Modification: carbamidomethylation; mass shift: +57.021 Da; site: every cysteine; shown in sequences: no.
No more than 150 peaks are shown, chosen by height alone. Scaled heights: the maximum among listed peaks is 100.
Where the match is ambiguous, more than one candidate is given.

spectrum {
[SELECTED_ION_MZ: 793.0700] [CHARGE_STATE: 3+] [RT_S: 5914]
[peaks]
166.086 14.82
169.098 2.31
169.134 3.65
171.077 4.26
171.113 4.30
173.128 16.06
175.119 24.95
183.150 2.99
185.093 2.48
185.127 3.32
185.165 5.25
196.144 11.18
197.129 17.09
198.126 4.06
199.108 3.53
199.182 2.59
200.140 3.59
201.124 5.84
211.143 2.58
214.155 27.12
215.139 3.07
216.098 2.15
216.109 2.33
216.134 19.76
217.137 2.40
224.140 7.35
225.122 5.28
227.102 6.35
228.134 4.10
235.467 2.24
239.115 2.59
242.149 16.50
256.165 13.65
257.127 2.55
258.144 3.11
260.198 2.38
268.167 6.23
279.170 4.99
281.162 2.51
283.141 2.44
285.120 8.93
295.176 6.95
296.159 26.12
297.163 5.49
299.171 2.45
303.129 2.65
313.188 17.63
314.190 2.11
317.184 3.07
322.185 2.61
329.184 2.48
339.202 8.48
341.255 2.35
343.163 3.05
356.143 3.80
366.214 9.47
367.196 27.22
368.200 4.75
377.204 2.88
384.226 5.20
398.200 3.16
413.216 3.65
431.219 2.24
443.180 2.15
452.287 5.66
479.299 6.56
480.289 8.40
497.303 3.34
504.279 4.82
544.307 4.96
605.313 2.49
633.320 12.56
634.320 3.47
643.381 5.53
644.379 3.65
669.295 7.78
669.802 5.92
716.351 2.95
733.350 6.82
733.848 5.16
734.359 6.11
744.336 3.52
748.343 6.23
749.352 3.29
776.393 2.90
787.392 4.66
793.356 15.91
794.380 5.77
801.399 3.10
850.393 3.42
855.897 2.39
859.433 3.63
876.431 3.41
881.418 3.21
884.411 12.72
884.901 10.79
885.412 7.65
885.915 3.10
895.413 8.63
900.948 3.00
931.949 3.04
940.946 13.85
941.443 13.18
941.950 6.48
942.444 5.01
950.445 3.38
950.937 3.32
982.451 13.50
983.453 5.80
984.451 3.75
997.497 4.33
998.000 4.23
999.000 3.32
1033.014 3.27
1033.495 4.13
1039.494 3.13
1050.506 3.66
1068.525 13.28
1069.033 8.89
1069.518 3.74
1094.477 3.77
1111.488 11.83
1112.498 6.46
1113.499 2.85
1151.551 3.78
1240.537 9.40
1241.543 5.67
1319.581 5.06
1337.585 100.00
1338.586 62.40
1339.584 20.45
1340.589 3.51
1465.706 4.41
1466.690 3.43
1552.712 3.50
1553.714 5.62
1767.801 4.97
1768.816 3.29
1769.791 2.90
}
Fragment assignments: y1 +R at 175.12, y4 +TLD at 504.28, y5 +E at 633.32, y6 +D at 748.34, y7 +F at 895.41, y8 +S at 982.45, y9 +E at 1111.49, y10 +E at 1240.54, y11 +P at 1337.59, y11(2+) at 669.30, y12 +K at 1465.71, y12(2+) at 733.35, y13 +S at 1552.71, y15(2+) +GT at 855.90, y16 +G at 1767.80, y16(2+) at 884.41, y17(2+) +L at 940.95, y18(2+) +L at 997.50, y19(2+) +A at 1033.01, y20(2+) +A at 1068.53, b2 +QL at 242.15, b3 +A at 313.19, b4 +A at 384.23, b5 +L at 497.30, y9-NH3 at 1094.48, y11-H2O at 1319.58, y17-H2O(2+) at 931.95, b2-H2O at 224.14, b2-NH3 at 225.12, b3-H2O at 295.18, b3-NH3 at 296.16, b4-H2O at 366.21, b4-NH3 at 367.20, b5-H2O at 479.30, b5-NH3 at 480.29, a2 at 214.16, prec-NH3(3+) at 787.39, LG internal at 171.11, LA internal at 185.13, TL-H2O internal at 197.13, PE-CO internal at 199.11, TL internal at 215.14, GGT internal at 216.10, SK internal at 216.13, PE internal at 227.10, LGG internal at 228.13, LAA internal at 256.17, TSK-H2O internal at 299.17, GGTS internal at 303.13, TSK internal at 317.18, LGGT internal at 329.18, PEE internal at 356.14, PEES internal at 443.18, SK internal iso1 at 217.14, b3-NH3 iso1 at 297.16, b3 iso1 at 314.19, b4-NH3 iso1 at 368.20, y5 iso1 at 634.32, y11(2+) iso1 at 669.80, y12(2+) iso1 at 733.85, y6 iso1 at 749.35, y17(2+) iso1 at 941.44, y17(2+) iso2 at 941.95, y17(2+) iso3 at 942.44, y8 iso1 at 983.45, y8 iso2 at 984.45, y18(2+) iso1 at 998.00, y20(2+) iso1 at 1069.03, y9 iso1 at 1112.50, y9 iso2 at 1113.50, y10 iso1 at 1241.54, y11 iso1 at 1338.59, y11 iso2 at 1339.58, y11 iso3 at 1340.59, y13 iso1 at 1553.71, y16 iso1 at 1768.82
Interpretation: QLAALLGGTSKPEESFDETLDR 0.99
Chemical formula: C102H165N27O38
Theoretical neutral mass: 2376.1809 Da
Precursor error: +3.1 ppm
Share of listed intensity explained: 72%
Bonds covered: 17 of 21
Protein's organism: Cupriavidus metallidurans
Measured neutral mass: 2376.188 Da

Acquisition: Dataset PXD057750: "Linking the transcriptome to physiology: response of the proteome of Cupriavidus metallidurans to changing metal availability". The sample was prepared from Cupriavidus metallidurans CH34. Conditions of this sample: medium: Tris-buffered mineral salt medium with sodium gluconate. Protein digestion was performed with trypsin. MS/MS on Orbitrap Exploris 480, fragmentation by HCD.